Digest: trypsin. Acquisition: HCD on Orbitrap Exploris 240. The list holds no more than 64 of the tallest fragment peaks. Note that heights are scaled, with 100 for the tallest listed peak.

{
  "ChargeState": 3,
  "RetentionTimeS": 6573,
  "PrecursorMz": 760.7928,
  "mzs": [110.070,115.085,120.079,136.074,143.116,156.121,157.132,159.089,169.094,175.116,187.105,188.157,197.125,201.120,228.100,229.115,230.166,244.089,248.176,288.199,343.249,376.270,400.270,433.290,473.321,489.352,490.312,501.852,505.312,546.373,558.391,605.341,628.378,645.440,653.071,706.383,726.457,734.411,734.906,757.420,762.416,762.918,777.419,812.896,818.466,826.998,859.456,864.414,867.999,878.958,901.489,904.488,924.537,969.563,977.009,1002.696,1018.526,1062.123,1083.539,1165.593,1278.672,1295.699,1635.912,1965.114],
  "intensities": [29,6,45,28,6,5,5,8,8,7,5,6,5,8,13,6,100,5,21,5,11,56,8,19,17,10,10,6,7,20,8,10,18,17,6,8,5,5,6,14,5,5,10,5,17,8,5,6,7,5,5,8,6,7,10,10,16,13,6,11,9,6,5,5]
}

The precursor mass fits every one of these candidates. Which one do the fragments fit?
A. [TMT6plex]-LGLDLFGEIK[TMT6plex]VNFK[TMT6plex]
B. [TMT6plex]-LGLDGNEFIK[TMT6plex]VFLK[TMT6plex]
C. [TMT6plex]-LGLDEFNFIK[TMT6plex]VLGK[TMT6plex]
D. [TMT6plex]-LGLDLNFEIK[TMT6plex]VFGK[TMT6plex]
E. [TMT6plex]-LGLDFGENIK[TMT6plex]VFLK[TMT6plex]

C fits best.

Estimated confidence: 99%
Identified fragments: 376.27: y1 | 433.29: y2 | 546.37: y3 | 645.44: y4 | 1002.70: y5 | 501.85: y5++ | 558.39: y6++ | 827.00: y10++ | 969.56: y13++ | 343.25: b1 | 400.27: b2 | 628.38: b4 | 757.42: b5 | 904.49: b6 | 1018.53: b7 | 1165.59: b8 | 1278.67: b9 | 818.47: b10++ | 868.00: b11++ | 924.54: b12++ | 201.12: internal LD-CO | 229.12: internal LD | 120.08: imm. F | 230.17: intact tag